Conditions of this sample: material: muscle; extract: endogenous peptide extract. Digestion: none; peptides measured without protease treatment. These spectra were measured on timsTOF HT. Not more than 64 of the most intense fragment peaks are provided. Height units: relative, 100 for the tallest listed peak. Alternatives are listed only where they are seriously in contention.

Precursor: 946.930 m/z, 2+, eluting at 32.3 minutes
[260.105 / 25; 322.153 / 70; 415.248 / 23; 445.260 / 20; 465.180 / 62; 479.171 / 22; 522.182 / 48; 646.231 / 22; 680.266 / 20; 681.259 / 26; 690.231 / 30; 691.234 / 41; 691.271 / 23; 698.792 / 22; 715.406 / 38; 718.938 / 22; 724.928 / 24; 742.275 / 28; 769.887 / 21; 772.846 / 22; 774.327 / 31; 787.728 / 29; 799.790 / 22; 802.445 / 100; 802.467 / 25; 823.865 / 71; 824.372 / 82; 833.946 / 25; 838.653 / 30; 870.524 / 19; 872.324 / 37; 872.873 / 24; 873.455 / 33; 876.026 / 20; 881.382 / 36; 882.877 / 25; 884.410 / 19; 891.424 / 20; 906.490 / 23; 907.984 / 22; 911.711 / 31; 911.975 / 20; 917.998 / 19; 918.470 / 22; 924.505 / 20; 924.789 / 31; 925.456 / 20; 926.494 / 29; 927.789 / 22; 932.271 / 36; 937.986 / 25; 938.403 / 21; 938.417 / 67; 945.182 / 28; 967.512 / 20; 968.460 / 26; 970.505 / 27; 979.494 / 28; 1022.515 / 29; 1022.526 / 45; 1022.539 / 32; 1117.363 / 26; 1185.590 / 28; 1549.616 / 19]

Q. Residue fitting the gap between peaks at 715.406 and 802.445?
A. Observed difference: 87.039. Matching residue: serine (S). Residue mass: 87.032.

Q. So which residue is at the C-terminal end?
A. L/I = leucine or isoleucine.

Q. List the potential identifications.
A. WYDNEYGYSNRVVDL (99%)

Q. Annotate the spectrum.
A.
- 322.15: a2
- 445.26: y4
- 465.18: b3
- 522.18: int. YDNE
- 691.23: b5-NH3
- 715.41: y6
- 774.33: b12++
- 802.45: y7
- 823.87: b13++
- 824.37: b13++ iso1
- 872.87: b14-NH3++
- 881.38: b14++
- 938.42: precursor-NH3++
- 1022.53: y9
- 1185.59: y10

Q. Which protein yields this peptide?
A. Glyceraldehyde-3-phosphate dehydrogenase, testis-specific (Gapdhs, Q64467), residues 417 to 431 (shared; other genes: 4).

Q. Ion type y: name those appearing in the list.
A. y4, y6, y7, y9 and y10.

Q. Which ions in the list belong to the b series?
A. b3, b12, b13 and b14.